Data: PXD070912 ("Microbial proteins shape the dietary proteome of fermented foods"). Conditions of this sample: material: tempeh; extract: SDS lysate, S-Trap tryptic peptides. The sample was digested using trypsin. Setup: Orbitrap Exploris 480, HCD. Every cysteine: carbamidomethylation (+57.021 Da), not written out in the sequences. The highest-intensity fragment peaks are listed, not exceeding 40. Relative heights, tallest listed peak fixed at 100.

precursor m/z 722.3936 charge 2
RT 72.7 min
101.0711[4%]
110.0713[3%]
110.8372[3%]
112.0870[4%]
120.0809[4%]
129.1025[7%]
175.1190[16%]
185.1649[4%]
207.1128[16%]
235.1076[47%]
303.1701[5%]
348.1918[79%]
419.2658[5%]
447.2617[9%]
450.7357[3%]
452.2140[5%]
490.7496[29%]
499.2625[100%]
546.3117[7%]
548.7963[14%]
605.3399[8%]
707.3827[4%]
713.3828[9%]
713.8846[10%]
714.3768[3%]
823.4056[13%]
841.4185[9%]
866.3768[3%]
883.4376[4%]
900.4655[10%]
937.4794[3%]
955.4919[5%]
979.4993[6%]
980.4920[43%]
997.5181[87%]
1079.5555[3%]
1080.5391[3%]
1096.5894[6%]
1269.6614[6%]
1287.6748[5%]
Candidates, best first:
1. SFLVPPQESQRR (99%)
PTMs: none
Calculated mass: 1442.7630 Da
Backbone bonds with an ion: 6 of 11
Residues the ladder does not order: S1-F2, P6-E8, S9-R11
Peak annotations:
m/z 101.07: imm. Q
m/z 112.09: imm. R-NH3
m/z 120.08: imm. F
m/z 175.12: y1
m/z 207.11: a2
m/z 235.11: b2
m/z 348.19: b3
m/z 419.27: a4
m/z 447.26: b4
m/z 450.74: y7++
m/z 452.21: int(PPQE)
m/z 490.75: y8-NH3++
m/z 499.26: y8++
m/z 546.31: y4
m/z 548.80: y9++
m/z 605.34: y10++
m/z 713.38: precursor-H2O++
m/z 713.88: precursor-H2O++ isotope
m/z 883.44: y7-NH3
m/z 900.47: y7
m/z 979.50: y8-H2O
m/z 980.49: y8-NH3
m/z 997.52: y8
m/z 1079.56: y9-NH3
m/z 1096.59: y9
m/z 1269.66: b11